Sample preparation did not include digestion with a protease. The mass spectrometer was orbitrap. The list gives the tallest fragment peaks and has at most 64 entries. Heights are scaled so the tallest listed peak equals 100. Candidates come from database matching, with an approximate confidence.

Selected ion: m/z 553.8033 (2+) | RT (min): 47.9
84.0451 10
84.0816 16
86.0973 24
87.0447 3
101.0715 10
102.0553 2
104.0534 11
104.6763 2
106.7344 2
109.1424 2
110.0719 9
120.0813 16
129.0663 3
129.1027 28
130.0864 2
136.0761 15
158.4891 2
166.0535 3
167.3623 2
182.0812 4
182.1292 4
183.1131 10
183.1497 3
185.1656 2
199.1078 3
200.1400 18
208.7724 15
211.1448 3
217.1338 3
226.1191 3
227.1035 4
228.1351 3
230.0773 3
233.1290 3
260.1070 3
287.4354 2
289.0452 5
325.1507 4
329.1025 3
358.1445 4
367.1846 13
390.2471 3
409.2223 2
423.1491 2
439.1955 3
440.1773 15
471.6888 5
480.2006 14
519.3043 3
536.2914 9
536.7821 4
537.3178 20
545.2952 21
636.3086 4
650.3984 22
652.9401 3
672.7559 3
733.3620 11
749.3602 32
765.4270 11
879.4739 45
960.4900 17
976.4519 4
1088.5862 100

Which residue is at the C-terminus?
Residue: lysine (K).

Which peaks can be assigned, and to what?
390.2471 -> y3+, 537.3178 -> y4+, 650.3984 -> y5+, 765.4270 -> y6+, 879.4739 -> y7+, 228.1351 -> b2+, 960.4900 -> b8+, 129.1027 -> y1-H2O+, 130.0864 -> y1-NH3+, 519.3043 -> y4-H2O+, 325.1507 -> b3-NH3+, 439.1955 -> b4-H2O+, 440.1773 -> b4-NH3+, 101.0715 -> a1+, 200.1400 -> a2+, 545.2952 -> prec-NH3++, 84.0451 -> imm Q-NH3, 84.0816 -> imm K-NH3, 86.0973 -> imm L/I, 120.0813 -> imm F

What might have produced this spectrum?
- QVNDLFSRK (confidence 99%)

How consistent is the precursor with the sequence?
By calculation the m/z is 553.8013, which means an error of +3.6 ppm.

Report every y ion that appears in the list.
y3, y4, y5, y6 and y7.

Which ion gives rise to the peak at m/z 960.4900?
Ion b8+ is the peak at m/z 960.4900: the first 8 residues (QVNDLFSR), charge 1+.